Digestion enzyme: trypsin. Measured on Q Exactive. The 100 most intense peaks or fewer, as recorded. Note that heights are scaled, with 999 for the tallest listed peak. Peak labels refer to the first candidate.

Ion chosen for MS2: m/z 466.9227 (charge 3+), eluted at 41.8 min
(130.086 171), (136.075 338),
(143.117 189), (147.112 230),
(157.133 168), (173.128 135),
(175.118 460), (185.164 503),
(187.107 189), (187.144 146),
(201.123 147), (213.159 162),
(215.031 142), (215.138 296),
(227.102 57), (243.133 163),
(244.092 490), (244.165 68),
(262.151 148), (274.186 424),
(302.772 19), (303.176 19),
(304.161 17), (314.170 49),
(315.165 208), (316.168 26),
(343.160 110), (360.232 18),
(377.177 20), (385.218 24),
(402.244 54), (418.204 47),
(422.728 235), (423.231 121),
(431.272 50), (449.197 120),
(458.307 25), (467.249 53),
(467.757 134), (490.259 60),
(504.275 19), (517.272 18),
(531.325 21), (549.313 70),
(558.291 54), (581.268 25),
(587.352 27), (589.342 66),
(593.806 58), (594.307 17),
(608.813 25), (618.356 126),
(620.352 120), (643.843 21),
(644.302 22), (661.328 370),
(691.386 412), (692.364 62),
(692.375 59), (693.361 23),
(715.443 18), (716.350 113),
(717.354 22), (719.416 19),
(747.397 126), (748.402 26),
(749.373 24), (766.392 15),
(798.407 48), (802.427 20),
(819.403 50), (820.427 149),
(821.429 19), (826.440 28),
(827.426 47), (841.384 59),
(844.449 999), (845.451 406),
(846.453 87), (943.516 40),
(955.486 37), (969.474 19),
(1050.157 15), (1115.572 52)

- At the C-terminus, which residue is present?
  That is lysine (K).

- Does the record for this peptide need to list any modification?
  None.

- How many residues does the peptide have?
  13 residues.

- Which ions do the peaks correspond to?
  147.112: y1 +K; 531.325: y4 +LRD; 618.356: y5 +S; 747.397: y6 +E; 844.449: y7 +P; 422.728: y7^2; 943.516: y8 +V; 1115.572: y10 +GD; 558.291: y10^2; 593.806: y11^2 +A; 213.159: b2 +IV; 130.086: y1-17; 826.440: y7-18; 827.426: y7-17; 185.164: a2; 244.092: internal AGD; 343.160: internal VAGD; 385.218: internal LRD; 423.231: y7^2 iso1; 594.307: y11^2 iso1; 748.402: y6 iso1; 845.451: y7 iso1; 846.453: y7 iso2

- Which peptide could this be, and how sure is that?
  IVAGDVPESLRDK, 99%

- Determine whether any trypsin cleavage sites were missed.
  Count: 1. Location: after R11.

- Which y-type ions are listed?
  y1, y4, y5, y6, y7, y8, y10 and y11.